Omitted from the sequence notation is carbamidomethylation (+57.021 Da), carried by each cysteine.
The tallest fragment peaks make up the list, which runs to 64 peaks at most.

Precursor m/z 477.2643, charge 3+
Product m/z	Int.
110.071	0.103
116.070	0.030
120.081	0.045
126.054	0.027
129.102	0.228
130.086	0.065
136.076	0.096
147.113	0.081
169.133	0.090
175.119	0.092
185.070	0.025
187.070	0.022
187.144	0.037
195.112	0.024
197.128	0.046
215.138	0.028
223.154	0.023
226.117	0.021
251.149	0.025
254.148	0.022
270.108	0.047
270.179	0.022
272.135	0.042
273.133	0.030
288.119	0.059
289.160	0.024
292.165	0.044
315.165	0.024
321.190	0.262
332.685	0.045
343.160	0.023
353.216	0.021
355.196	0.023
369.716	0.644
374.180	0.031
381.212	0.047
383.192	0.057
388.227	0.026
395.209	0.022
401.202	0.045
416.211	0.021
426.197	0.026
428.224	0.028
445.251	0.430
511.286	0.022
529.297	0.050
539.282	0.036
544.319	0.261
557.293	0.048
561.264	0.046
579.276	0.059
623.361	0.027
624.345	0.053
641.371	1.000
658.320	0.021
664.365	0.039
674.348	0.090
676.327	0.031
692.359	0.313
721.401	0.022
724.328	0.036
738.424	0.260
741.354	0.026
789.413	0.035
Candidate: YKGETLPPVGVNR
Est. probability: 98%
Error: -1.0 ppm; Share of listed intensity explained: 77%; Precursor neutral mass: 1428.771 Da; Order not shown by the fragments: Y1-K2, G3-T5
Identified fragments: 175.119 y1 +R | 289.160 y2 +N | 388.227 y3 +V | 445.251 y4 +G | 544.319 y5 +V | 641.371 y6 +P | 321.190 y6(2+) | 738.424 y7 +P | 369.716 y7(2+) | 292.165 b2 +YK | 579.276 b5 +GET | 692.359 b6 +L | 789.413 b7 +P | 395.209 b7(2+) | 272.135 y2-NH3 | 428.224 y4-NH3 | 624.345 y6-NH3 | 721.401 y7-NH3 | 561.264 b5-H2O | 674.348 b6-H2O | 664.365 a6 | 169.133 PV-CO internal | 187.070 GE internal | 187.144 TL-CO internal | 195.112 PP internal | 197.128 PV internal | 215.138 TL internal | 254.148 PVG internal | 270.108 GET-H2O internal | 288.119 GET internal | 315.165 KGE internal | 353.216 PVGV internal | 401.202 GETL internal | 416.211 KGET internal | 136.076 immonium Y

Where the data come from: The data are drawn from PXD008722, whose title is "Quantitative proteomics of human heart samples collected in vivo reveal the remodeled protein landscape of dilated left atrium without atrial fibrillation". Species sampled: Homo sapiens. Recorded for this sample: material: right atrium biopsy; clinical group: mitral valve regurgitation; fraction: 1. Digestion protease: trypsin. The peptide ions were fragmented by HCD; the mass spectrometer was Q Exactive.